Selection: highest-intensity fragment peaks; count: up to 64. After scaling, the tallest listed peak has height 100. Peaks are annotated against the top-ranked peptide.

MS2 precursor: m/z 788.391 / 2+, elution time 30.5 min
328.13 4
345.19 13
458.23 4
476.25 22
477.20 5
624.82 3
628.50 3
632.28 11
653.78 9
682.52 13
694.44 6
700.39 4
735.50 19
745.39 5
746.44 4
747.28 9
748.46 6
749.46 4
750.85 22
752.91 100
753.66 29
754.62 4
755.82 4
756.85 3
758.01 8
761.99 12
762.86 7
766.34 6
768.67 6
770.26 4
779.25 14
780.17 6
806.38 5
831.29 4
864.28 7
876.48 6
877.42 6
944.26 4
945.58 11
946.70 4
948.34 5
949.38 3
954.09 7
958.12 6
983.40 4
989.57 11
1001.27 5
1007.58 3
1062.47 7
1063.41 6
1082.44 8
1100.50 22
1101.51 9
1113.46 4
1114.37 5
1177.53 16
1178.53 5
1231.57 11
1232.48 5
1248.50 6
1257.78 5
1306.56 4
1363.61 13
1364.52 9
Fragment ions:
345.19,y3 +PTK
476.25,y4 +M
632.28,y6 +GV
745.39,y7 +L
876.48,y8 +M
1062.47,y10 +GE
1177.53,y11 +N(+0.98)
1248.50,y12 +A
624.82,y12 2+
1363.61,y13 +D
682.52,y13 2+
700.39,b7
831.29,b8 +M
1100.50,b11 +LGV
1231.57,b12 +M
458.23,y4-H2O
983.40,b10-H2O
1082.44,b11-H2O
779.25,prec-H2O 2+
477.20,y4 isotope
1063.41,y10 isotope
1101.51,b11 isotope
1178.53,y11 isotope
1232.48,b12 isotope
1364.52,y13 isotope
Peptide: VIDAN(+0.98)GEMLGVMPTK
Confidence: 95%
Modifications: deamidation on N5
Protein match: Translation initiation factor IF-3 (infC, A0A6N3H199)
Position in protein: 42-56
Protein's organism: Eubacterium limosum
Measured neutral mass: 1574.767 Da
Order taken from the database: V1-I2, G6-E7, G10-V11, P13-K15

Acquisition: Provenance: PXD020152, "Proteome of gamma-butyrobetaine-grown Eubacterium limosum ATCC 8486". The biological material was derived from Eubacterium limosum. The sample: strain: ATCC 8486; genome: CP019962.1; material: cells; treatment: gamma-butyrobetaine as growth substrate; dose: 50 mM; medium: defined anaerobic low salt medium. Protease used: trypsin. Measured on Orbitrap Fusion. MS2 resolution: low (0.5 m/z tolerance).